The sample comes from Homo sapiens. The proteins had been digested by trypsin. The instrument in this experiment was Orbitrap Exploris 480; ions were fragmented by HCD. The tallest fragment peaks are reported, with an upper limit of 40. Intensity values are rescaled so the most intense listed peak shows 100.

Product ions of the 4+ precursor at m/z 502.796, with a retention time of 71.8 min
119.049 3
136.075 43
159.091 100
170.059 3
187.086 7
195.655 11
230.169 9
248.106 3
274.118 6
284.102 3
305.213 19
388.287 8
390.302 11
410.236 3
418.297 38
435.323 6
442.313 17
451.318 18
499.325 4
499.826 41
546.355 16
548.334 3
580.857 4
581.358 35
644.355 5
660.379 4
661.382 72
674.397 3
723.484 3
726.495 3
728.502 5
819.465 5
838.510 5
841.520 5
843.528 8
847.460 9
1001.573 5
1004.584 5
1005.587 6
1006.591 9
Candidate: [+304.2071]-IQDWYDK[+304.2071]K[+304.2071] (99%)
Modifications: a TMTpro tag on the N-terminus, a TMTpro tag on K7 and a TMTpro tag on K8
Monoisotopic mass: 2007.1611 Da
Explained intensity: 78%
Backbone bonds with an ion: 7 of 7
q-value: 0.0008
Taxon: Homo sapiens
Measured neutral mass: 2007.155 Da
Order not shown by the fragments: none
Peak annotations: 451.318 = y(1), 442.313 = y(2)++, 499.826 = y(3)++, 581.358 = y(4)++, 674.397 = y(5)++, 418.297 = b(1), 546.355 = b(2), 661.382 = b(3), 847.460 = b(4), 644.355 = b(3)-NH3, 390.302 = a(1), 819.465 = a(4), 1004.584 = precursor++, 548.334 = int(DK[+304.2071]), 136.075 = imm Y, 159.091 = imm W, 305.213 = tag ion